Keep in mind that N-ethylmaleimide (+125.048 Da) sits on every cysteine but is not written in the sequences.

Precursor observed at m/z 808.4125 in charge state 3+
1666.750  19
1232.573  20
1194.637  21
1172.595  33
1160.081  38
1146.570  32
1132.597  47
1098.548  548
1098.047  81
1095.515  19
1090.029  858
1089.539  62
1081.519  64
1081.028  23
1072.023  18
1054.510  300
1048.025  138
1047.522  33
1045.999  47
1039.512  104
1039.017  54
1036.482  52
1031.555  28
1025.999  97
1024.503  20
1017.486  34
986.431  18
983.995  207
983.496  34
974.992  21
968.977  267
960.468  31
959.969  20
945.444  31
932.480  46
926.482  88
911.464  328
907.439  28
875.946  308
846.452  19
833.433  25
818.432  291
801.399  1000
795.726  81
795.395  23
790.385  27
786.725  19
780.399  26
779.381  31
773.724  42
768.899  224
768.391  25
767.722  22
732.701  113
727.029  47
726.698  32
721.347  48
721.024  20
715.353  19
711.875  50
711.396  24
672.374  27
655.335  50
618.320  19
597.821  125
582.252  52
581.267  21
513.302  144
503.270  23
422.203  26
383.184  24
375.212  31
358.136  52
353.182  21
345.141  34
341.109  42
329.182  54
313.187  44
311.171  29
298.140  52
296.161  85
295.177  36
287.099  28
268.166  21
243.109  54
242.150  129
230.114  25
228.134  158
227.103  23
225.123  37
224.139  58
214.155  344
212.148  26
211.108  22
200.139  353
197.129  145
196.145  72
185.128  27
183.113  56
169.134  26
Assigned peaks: {"200.14": "a2", "211.11": "b2-NH3", "212.15": "y2", "228.13": "b2", "311.17": "b3-H2O", "329.18": "b3", "345.14": "int. TQD", "375.21": "y3", "503.27": "y4", "711.40": "y11 2+", "732.70": "y18 3+", "779.38": "y6", "833.43": "y13 2+", "907.44": "y7", "926.48": "y15 2+", "974.99": "y16-H2O 2+", "984.00": "y16 2+", "1036.48": "y8", "1039.02": "y17-H2O 2+", "1039.51": "y17-NH3 2+", "1048.03": "y17 2+", "1089.54": "y18-H2O 2+", "1090.03": "y18-NH3 2+", "1098.55": "y18 2+", "1146.57": "y19-NH3 2+", "1172.60": "y9"}
Putative IDs:
* NLTQDVSEDK[+8.0142]LK[+8.0142]EQFEQYGK[+8.0142] (confident)
Formula: C86[13C]18H163N21[15N]6O38
Monoisotopic mass: 2422.2078 Da
Order taken from the database: N1-L2, V6-S7, E8-D9, K10-L11, F15-E16, G19-K20

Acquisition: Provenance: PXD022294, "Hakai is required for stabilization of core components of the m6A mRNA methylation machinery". Species sampled: Drosophila melanogaster. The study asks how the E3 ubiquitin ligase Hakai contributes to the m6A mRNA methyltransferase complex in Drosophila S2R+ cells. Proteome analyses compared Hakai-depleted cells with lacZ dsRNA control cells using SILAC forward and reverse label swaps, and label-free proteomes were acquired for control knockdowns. Sample details: strain: S2R+; material: cells; silac mix: Hakai knockdown (heavy) vs lacZ control knockdown (light), forward. The digesting enzyme was trypsin. Mass spectrometer Q Exactive Plus, fragmentation HCD.